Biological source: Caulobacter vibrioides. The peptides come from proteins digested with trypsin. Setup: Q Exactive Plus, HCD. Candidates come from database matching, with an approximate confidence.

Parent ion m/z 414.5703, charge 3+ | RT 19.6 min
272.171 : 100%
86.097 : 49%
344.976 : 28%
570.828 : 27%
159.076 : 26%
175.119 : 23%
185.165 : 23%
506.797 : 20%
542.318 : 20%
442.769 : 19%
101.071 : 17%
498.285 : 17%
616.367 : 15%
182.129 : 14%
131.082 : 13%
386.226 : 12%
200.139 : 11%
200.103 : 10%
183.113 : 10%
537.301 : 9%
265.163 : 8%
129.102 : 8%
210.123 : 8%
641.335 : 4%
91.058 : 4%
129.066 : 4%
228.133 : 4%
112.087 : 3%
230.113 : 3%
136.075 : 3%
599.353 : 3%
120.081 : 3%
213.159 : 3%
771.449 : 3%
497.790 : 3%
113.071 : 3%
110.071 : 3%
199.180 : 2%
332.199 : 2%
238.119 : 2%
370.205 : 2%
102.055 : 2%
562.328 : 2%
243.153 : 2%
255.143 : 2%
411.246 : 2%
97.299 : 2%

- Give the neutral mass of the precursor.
  1240.689 Da; that is (m/z − 1.00728) times 3.

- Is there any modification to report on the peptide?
  None.

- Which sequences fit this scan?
  TGAQLLETPRR
Estimated confidence: secure, 99%

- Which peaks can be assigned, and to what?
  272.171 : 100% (unassigned)
86.097 : 49% (Imm-L/I)
344.976 : 28% (unassigned)
570.828 : 27% (y10(2+))
159.076 : 26% (b2)
175.119 : 23% (y1)
185.165 : 23% (unassigned)
506.797 : 20% (y8(2+))
542.318 : 20% (y9(2+))
442.769 : 19% (y7(2+))
101.071 : 17% (Imm-Q)
498.285 : 17% (y8-17(2+))
616.367 : 15% (unassigned)
182.129 : 14% (unassigned)
131.082 : 13% (a2)
386.226 : 12% (y6(2+))
200.139 : 11% (unassigned)
200.103 : 10% (internal-AQ)
183.113 : 10% (unassigned)
537.301 : 9% (unassigned)
265.163 : 8% (y4(2+))
129.102 : 8% (unassigned)
210.123 : 8% (unassigned)
641.335 : 4% (y5-17)
91.058 : 4% (unassigned)
129.066 : 4% (internal-GA)
228.133 : 4% (unassigned)
112.087 : 3% (Imm-R-17)
230.113 : 3% (b3)
136.075 : 3% (unassigned)
599.353 : 3% (unassigned)
120.081 : 3% (unassigned)
213.159 : 3% (unassigned)
771.449 : 3% (y6)
497.790 : 3% (y8-18(2+))
113.071 : 3% (unassigned)
110.071 : 3% (unassigned)
199.180 : 2% (unassigned)
332.199 : 2% (unassigned)
238.119 : 2% (unassigned)
370.205 : 2% (unassigned)
102.055 : 2% (Imm-E)
562.328 : 2% (unassigned)
243.153 : 2% (unassigned)
255.143 : 2% (unassigned)
411.246 : 2% (y3-17)
97.299 : 2% (unassigned)

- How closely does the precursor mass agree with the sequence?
  Calculated m/z: 414.5702; error: +0.2 ppm.